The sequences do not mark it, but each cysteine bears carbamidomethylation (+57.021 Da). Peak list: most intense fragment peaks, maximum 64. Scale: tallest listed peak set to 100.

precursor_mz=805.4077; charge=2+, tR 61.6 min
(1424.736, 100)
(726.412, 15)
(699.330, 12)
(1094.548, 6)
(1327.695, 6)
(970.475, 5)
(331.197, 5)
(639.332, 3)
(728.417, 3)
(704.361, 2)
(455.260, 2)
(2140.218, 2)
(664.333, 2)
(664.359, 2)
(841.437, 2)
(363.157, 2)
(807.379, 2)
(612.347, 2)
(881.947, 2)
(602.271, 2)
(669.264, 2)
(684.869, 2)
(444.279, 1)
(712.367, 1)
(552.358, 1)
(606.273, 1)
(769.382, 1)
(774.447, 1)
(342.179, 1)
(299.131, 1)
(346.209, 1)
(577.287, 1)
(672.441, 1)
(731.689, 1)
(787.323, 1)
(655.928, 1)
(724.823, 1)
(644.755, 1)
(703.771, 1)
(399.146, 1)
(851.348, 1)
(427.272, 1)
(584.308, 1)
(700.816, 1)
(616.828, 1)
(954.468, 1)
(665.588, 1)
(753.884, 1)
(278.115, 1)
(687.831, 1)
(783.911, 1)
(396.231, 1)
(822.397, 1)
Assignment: NAPPFLEDPGQLPSK [high, 99%]
Formula: C73H112N18O23
Precursor mass error: -8.6 ppm
Bonds covered: 7 of 14
Protein: Mitochondrial import inner membrane translocase subunit Tim17-B (TIMM17B, Q2HJE9)
Observed mass: 1608.801 Da
Residues whose order the peaks leave open: N1-A2, P4-L6, P9-Q11, P13-K15
Peak annotations: [(331.20, "y3"), (342.18, "internal PPF"), (399.15, "internal EDPG"), (444.28, "y4"), (455.26, "internal PPFL"), (584.31, "internal PPFLE"), (699.33, "internal PPFLED"), (704.36, "y13-NH3^2+"), (726.41, "y7"), (769.38, "b7"), (841.44, "y8"), (970.48, "y9"), (1327.70, "y12"), (1424.74, "y13")]

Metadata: Sample origin: Bos taurus. The study follows proteome changes across preimplantation development of bovine embryos produced in vivo in superovulated, inseminated donor cows. Pools of embryos at successive stages (8-12 cell, morula, compact morula, blastocyst in these runs) were compared by label-free spectral counting, with pairwise comparisons between consecutive stages. Cleavage enzyme: trypsin. Instrument for these spectra: timsTOF Pro.